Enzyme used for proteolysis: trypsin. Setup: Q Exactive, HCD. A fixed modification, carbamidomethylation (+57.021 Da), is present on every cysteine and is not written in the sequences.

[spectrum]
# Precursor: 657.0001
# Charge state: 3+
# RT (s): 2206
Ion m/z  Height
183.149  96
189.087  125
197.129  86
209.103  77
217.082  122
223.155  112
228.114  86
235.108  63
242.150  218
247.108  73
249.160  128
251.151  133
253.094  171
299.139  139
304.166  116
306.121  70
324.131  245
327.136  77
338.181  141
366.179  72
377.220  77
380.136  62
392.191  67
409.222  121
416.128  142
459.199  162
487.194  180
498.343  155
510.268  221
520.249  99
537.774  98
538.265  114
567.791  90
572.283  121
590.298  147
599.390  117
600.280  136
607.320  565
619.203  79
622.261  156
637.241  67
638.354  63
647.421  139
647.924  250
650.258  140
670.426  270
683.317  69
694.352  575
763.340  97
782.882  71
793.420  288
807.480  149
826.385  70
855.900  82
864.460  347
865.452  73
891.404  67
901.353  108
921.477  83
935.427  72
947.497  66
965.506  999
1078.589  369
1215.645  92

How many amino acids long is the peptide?
18 amino acid residues.

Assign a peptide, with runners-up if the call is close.
AGLYYADHITAVSPTYAR
Posterior probability: 0.99
Next best: n/a

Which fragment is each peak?
965.506 is y9, 694.352 is y6, 607.320 is y5, 1078.589 is y10, 864.460 is y8, 793.420 is y7, 324.131 is int. ADH, 510.268 is y4, 242.150 is b3, 487.194 is int. YADH, 253.094 is int. DH, 590.298 is y5-NH3, 299.139 is int. YY-CO, 251.151 is int. HI, 409.222 is y3, 304.166 is y5²⁺, 223.155 is int. HI-CO, 1215.645 is y11, 327.136 is int. YY, 366.179 is int. DHI, 392.191 is y3-NH3, 891.404 is b8, 947.497 is y9-H2O, 235.108 is int. YA

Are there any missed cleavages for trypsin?
None were missed.

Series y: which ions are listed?
y3, y4, y5, y6, y7, y8, y9, y10 and y11.

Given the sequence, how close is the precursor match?
The calculated m/z equals 656.9987; accordingly, the error equals +2.2 ppm.

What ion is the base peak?
The peak at m/z 965.506 belongs to y9, i.e. the last 9 residues (TAVSPTYAR), charge 1+.